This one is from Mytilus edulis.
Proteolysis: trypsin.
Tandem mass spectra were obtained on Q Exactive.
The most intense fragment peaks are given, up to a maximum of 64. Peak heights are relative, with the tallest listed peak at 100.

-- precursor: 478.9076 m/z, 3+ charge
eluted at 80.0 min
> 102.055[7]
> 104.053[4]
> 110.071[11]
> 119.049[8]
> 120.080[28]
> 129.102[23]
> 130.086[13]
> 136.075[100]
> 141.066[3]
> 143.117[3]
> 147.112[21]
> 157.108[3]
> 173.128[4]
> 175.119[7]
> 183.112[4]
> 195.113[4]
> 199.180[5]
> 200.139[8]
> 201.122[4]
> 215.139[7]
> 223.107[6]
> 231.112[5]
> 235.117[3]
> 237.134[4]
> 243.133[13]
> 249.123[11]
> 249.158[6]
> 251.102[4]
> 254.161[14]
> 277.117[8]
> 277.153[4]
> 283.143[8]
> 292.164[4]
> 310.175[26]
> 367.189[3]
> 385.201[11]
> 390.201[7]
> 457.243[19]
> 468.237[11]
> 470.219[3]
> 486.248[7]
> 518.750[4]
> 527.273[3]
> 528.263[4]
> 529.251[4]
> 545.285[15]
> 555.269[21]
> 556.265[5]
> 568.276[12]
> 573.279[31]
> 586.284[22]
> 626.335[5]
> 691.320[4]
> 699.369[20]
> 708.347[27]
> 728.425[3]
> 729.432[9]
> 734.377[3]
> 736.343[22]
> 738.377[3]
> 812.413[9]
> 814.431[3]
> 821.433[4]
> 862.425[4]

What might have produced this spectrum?
RPMTSYLEFYK (prob. 0.99)

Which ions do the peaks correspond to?
147.112: y1, 310.175: y2, 457.243: y3, 586.284: y4, 699.369: y5, 862.425: y6, 254.161: b2, 385.201: b3, 486.248: b4, 573.279: b5, 736.343: b6, 129.102: y1-H2O, 130.086: y1-NH3, 292.164: y2-H2O, 568.276: y4-H2O, 237.134: b2-NH3, 367.189: b3-H2O, 468.237: b4-H2O, 235.117: b4-NH3++, 555.269: b5-H2O, 545.285: a5, 708.347: a6, 215.139: int(LE-CO), 223.107: int(SY-CO), 243.133: int(LE), 249.123: int(EF-CO), 249.158: int(YL-CO), 251.102: int(SY), 277.117: int(EF), 277.153: int(YL), 390.201: int(LEF), 102.055: Imm-E, 104.053: Imm-M, 120.080: Imm-F, 136.075: Imm-Y